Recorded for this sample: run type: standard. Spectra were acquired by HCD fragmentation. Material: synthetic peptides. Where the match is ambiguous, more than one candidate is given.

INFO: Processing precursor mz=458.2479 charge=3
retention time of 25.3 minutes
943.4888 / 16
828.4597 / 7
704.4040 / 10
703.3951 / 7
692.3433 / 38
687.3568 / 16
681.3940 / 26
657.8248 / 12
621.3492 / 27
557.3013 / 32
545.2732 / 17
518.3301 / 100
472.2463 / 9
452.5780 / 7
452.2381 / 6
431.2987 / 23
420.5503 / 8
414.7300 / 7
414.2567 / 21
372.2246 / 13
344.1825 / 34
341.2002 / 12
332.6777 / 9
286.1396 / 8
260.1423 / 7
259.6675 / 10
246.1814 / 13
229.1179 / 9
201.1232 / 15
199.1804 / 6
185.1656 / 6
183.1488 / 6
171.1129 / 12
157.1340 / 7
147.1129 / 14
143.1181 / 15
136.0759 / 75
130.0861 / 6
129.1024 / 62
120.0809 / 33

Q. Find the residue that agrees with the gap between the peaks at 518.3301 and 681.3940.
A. Here the gap is 163.0639, a match for tyrosine (Y) with its residue mass of 163.0633.

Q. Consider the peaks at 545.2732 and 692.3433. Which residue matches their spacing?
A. The step is 147.0701; phenylalanine (F) has residue mass 147.0684 and matches it.

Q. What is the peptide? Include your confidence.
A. MKAVDFYSGKVK
Chance of being right: 99%
Other candidates: n/a

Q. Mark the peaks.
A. 518.3301 [y5+] | 136.0759 [Y immonium] | 129.1024 [y1-H2O+] | 692.3433 [b6+] | 120.0809 [F immonium] | 557.3013 [y10++] | 621.3492 [y11++] | 681.3940 [y6+] | 431.2987 [y4+] | 545.2732 [b5+] | 943.4888 [y8+] | 143.1181 [AV-CO internal] | 147.1129 [y1+] | 246.1814 [y2+] | 372.2246 [SGKV internal] | 341.2002 [y6++] | 171.1129 [AV internal] | 259.6675 [y5++] | 472.2463 [y8++] | 286.1396 [AVD internal] | 414.7300 [y7++] | 828.4597 [y7+] | 260.1423 [b2+] | 130.0861 [y1-NH3+]

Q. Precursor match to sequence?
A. Theoretical m/z 458.2480; mass error -0.1 ppm.

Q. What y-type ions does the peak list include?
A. y1, y2, y4, y5, y6, y7, y8, y10 and y11.